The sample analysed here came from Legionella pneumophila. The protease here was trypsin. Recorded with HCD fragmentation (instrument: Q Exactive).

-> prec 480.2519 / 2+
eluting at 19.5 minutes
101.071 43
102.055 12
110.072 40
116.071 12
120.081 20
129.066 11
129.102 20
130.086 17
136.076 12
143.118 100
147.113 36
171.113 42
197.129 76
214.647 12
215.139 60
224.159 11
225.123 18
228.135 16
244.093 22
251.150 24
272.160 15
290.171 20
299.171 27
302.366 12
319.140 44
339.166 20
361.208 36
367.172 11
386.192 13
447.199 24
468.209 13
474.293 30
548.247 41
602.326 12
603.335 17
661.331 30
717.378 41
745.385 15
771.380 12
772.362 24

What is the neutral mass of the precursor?
The m/z less the proton mass (1.00728), all multiplied by 2, is 958.489 Da.

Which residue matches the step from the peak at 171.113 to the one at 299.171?
The gap amounts to 128.058; the matching residue is glutamine (Q) at residue mass 128.059.

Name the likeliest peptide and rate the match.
{"AVQITGAHY": "very strong"}

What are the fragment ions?
- y2, 319.140
- y4, 447.199
- y5, 548.247
- y6, 661.331
- b2, 171.113
- b3, 299.171
- y7-18, 771.380
- y7-17, 772.362
- y7-18^2, 386.192
- a2, 143.118
- ITG internal, 272.160
- TGAH internal, 367.172
- immonium Q, 101.071
- immonium H, 110.072
- immonium Y, 136.076

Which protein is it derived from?
SdbC (sdbC, Q6RCR5), residues 132 to 140 (shared; other genes: 1).

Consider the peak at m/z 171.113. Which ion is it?
The ion at m/z 171.113 is b2, corresponding to the first 2 residues (AV), charge 1+.

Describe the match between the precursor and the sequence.
theoretical_mz=480.2509; error=+2.1 ppm.